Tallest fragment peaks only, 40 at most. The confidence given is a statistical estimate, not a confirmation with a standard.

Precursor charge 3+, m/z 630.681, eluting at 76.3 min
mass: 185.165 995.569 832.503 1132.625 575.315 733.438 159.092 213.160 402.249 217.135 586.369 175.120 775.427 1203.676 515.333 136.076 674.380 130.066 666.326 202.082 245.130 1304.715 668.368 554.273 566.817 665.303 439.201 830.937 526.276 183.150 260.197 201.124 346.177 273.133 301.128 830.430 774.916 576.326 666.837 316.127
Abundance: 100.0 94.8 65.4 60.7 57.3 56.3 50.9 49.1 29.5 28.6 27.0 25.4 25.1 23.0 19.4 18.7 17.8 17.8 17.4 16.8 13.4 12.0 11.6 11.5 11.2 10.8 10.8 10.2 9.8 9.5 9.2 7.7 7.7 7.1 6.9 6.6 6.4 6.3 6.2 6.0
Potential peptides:
1. IVEPFTAHYVFALGVAR: very high, 99%
Order not fixed by the main ion series: I1-V2, P4-F5, G14-A16
Identified fragments: 136.076 = imm(Y), 175.120 = y1, 185.165 = a2, 213.160 = b2, 217.135 = int(PF-28), 245.130 = int(PF), 273.133 = int(HY-28), 301.128 = int(HY), 346.177 = int(PFT), 402.249 = y4, 515.333 = y5, 554.273 = int(PFTAH), 566.817 = y10^2+, 586.369 = y6, 733.438 = y7, 774.916 = y14^2+, 830.430 = y15-18^2+, 830.937 = y15-17^2+, 832.503 = y8, 995.569 = y9, 1132.625 = y10, 1203.676 = y11, 1304.715 = y12

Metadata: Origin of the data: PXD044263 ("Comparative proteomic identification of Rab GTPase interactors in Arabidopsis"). Sample source (organism): Arabidopsis thaliana. The sample: strain: Col-0; material: roots; treatment: naphthyl acetic acid; dose: 5 µM; time: 3 days after treatment (17 days growth); medium: 0.3x Murashige and Skoog, 1% sucrose, liquid; extract: anti-GFP co-immunoprecipitation of crosslinked microsomes. Protein digestion was performed with trypsin. MS used: Q Exactive.